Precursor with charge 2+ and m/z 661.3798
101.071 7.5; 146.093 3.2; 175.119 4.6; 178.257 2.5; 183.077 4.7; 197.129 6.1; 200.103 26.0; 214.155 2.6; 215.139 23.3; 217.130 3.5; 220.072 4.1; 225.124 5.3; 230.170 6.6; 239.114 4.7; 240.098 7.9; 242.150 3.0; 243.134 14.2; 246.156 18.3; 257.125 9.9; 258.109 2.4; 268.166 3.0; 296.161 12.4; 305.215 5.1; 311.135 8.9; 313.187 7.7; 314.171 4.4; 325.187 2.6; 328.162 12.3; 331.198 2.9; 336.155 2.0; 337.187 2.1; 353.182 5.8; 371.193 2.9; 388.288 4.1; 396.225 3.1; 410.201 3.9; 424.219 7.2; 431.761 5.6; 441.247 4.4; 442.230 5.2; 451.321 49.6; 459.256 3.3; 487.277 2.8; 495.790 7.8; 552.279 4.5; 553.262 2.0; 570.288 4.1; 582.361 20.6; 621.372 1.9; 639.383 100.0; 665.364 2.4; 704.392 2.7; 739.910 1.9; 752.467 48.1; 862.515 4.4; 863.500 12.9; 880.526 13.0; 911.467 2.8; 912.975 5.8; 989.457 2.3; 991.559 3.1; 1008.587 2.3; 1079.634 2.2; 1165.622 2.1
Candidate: EIAQQLGMK[+304.2071]
Posterior probability: 99%
Also possible: nothing close
PTMs: a TMTpro tag on K9; Elemental formula: C51[13C]7H101N13[15N]2O17S; Monoisotopic mass: 1320.7396 Da; Intensity explained: 73%; Bonds covered: 7 of 8; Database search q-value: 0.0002; Taxon: Mus musculus; Measured neutral mass: 1320.745 Da
Annotation: 451.321 [y1]; 582.361 [y2]; 639.383 [y3]; 752.467 [y4]; 880.526 [y5]; 1008.587 [y6]; 243.134 [b2]; 314.171 [b3]; 442.230 [b4]; 570.288 [b5]; 621.372 [y3-H2O]; 863.500 [y5-NH3]; 991.559 [y6-NH3]; 225.124 [b2-H2O]; 296.161 [b3-H2O]; 424.219 [b4-H2O]; 552.279 [b5-H2O]; 553.262 [b5-NH3]; 665.364 [b6-H2O]; 215.139 [a2]; 200.103 [int(AQ)]; 214.155 [int(QL-CO)]; 242.150 [int(QL)]; 257.125 [int(QQ)]; 313.187 [int(IAQ)]; 328.162 [int(AQQ)]; 441.247 [int(IAQQ)]; 101.071 [immonium Q]; 305.215 [tag ion]

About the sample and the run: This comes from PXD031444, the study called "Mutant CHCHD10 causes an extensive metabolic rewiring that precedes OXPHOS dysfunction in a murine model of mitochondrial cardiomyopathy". This sample is of Mus musculus origin. Conditions of this sample: material: heart. Protease: trypsin. The spectra come from Orbitrap Fusion Lumos, and fragmentation was by HCD.